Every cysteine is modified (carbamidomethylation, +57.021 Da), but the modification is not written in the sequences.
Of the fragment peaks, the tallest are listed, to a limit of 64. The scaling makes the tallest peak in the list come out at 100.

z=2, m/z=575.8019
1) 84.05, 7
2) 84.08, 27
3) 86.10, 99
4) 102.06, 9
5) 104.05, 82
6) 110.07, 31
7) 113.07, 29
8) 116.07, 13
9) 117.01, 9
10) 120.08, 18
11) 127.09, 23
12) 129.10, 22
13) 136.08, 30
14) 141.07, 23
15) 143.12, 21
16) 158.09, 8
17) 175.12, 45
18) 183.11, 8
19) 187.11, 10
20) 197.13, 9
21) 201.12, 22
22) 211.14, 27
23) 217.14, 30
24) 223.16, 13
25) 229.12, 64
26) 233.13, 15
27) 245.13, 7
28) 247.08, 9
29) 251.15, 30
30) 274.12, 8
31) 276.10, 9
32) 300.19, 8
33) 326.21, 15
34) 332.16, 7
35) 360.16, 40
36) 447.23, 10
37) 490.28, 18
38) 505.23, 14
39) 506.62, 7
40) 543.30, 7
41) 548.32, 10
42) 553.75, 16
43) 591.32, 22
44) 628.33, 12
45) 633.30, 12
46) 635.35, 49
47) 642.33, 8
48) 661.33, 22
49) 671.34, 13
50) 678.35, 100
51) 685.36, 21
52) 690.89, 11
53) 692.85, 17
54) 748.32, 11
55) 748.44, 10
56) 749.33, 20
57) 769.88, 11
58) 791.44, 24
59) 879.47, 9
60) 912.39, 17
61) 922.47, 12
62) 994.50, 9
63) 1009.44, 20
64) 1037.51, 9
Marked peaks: 678.35 y(6); 86.10 immonium L/I; 104.05 immonium M; 229.12 b(2); 175.12 y(1); 360.16 b(3); 217.14 internal MI-CO; 791.44 y(7); 201.12 a(2); 591.32 y(5); 661.33 b(6); 490.28 y(4); 922.47 y(8); 1037.51 y(9); 247.08 internal DM; 158.09 y(1)-NH3; 332.16 a(3); 245.13 internal MI
Peptide call: IDMISTGSK(carb)R, probable
PTMs: carbamylation on K9
Elemental formula: C46H83N15O17S
Theoretical neutral mass: 1149.5812 Da
Precursor error: +7.0 ppm
Explained intensity: 46%
Protein: Adenylosuccinate synthetase (purA, A0A0S4KRV6)
Position in protein: 409-418
Organism: Candidatus Nitrospira
Observed mass: 1149.589 Da
Stretches of unproven order: G7-K9

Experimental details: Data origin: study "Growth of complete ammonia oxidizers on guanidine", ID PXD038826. Source species: Candidatus Nitrospira inopinata. The enzyme used for digestion was trypsin. Data were collected with HCD fragmentation on Q Exactive HF.